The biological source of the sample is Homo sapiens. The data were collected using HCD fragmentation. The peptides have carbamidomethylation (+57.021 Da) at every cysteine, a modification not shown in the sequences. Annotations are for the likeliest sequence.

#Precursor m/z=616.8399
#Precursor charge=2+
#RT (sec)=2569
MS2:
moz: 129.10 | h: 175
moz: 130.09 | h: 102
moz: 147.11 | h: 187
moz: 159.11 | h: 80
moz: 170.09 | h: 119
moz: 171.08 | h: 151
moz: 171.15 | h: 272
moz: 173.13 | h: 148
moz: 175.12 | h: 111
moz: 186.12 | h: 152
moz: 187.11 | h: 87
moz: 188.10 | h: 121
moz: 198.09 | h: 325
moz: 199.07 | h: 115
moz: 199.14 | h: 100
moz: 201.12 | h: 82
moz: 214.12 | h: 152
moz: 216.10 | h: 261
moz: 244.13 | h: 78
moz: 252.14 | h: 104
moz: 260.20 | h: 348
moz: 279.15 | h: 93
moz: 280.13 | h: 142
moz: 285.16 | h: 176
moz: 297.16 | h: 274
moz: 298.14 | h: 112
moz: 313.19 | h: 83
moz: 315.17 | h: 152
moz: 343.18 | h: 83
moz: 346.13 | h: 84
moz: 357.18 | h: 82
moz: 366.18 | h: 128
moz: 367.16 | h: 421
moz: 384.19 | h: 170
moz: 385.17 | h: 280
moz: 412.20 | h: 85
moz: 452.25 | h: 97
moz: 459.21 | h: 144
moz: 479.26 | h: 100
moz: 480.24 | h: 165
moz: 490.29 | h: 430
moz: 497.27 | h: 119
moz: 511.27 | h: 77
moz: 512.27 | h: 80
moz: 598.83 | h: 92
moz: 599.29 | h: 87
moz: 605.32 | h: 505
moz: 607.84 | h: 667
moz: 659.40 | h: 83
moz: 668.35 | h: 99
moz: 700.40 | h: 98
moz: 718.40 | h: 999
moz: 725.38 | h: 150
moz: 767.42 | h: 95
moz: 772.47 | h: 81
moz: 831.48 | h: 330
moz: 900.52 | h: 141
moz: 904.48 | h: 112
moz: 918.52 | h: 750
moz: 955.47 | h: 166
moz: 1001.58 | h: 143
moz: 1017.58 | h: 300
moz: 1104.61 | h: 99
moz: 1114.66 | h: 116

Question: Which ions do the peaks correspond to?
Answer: 147.11 (y1 +K); 260.20 (y2 +L); 490.29 (y4 +TE); 605.32 (y5 +D); 718.40 (y6 +I); 831.48 (y7 +I); 918.52 (y8 +S); 1017.58 (y9 +V); 1104.61 (y10 +S); 216.10 (b2 +QS); 315.17 (b3 +V); 129.10 (y1-H2O); 130.09 (y1-NH3); 198.09 (b2-H2O); 199.07 (b2-NH3); 297.16 (b3-H2O); 384.19 (b4-H2O); 385.17 (b4-NH3); 497.27 (b5-H2O); 725.38 (b7-H2O); 955.47 (b9-H2O); 188.10 (a2); 607.84 (parent-H2O^2); 159.11 (int SV-CO); 173.13 (int SI-CO); 187.11 (int SV); 201.12 (int SI); 346.13 (int DTE); 459.21 (int IDTE)

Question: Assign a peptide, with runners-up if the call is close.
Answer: QSVSIIDTELK [high, 99%]

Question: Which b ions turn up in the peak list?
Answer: b2 and b3.

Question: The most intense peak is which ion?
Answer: The identity of the m/z 718.40 peak is y6: the last 6 residues (IDTELK), charge 1+.